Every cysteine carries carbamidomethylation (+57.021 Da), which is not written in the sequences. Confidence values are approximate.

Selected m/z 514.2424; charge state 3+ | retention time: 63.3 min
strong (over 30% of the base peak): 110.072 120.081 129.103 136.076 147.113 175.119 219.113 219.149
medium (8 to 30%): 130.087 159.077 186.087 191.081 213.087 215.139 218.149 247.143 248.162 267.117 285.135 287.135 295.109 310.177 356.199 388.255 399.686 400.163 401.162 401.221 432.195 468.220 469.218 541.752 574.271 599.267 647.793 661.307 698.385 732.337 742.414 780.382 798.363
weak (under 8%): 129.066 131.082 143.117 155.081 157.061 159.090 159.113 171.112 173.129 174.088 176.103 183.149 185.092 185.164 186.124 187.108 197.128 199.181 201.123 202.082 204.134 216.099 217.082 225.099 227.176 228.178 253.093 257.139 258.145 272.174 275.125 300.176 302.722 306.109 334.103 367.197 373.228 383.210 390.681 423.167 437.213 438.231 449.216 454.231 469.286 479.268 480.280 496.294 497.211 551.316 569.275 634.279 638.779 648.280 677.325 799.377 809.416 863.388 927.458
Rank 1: VFPDFHHSHFDR
Probability: 0.99
Could also be: nothing close
Mods: none; Formula: C72H93N21O18; Monoisotopic mass: 1539.7007 Da; Precursor mass error: +3.0 ppm; Share of listed intensity explained: 38%; Bonds covered: 9 of 11; Organism: Caenorhabditis elegans
Assignments:
  110.072 H immonium
  120.081 F immonium
  175.119 y1
  219.113 y3^2
  219.149 a2
  247.143 b2
  390.681 y6-18^2
  399.686 y6^2
  400.163 int(DFH)
  432.195 y10^3
  437.213 y3
  468.220 y7^2
  497.211 int(PDFH)
  541.752 y8^2
  574.271 y4
  599.267 y9^2
  634.279 int(PDFHH)
  638.779 y10-18^2
  647.793 y10^2
  661.307 y5
  798.363 y6
Probably co-isolated: TGQYVLGYK, charge 2, m/z 514.78; its peaks: y1 147.113, b2 159.077, b3 287.135, y2 310.177, y3 367.197, y4 480.280, y6 742.414

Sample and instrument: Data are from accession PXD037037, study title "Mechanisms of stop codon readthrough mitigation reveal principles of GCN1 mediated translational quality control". Organisms in this study: Caenorhabditis elegans and Homo sapiens. Enzyme: trypsin. Instrument = Q Exactive HF; fragmentation = HCD.